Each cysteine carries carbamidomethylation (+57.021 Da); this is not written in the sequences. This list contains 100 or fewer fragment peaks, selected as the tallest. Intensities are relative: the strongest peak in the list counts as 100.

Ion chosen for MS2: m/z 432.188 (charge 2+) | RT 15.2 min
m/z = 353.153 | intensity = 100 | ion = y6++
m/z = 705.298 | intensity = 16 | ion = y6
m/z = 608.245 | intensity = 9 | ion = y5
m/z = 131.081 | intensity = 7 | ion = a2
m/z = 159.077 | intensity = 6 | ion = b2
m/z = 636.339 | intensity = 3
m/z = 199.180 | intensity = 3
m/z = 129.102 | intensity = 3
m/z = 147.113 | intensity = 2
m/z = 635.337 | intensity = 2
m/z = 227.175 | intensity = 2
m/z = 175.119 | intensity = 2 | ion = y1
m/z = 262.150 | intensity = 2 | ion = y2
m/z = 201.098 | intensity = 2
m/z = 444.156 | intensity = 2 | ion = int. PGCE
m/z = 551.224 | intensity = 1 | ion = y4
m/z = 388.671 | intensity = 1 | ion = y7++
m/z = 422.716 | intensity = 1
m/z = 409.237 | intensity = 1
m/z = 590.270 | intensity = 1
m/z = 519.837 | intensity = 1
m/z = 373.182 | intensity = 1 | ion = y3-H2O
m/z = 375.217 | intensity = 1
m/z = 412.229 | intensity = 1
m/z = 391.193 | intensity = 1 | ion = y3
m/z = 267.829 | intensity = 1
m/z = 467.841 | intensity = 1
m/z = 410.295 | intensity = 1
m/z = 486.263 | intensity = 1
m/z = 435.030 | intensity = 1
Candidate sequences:
1. SAPGCESR	confident
Chemical formula: C32H54N12O14S | Theoretical neutral mass: 862.3603 Da | Bonds covered: 7 of 7

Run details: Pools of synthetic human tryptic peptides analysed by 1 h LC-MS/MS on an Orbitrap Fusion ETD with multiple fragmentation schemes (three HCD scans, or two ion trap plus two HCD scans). MS/MS fragmentation: HCD. The sample consists of synthetic peptides.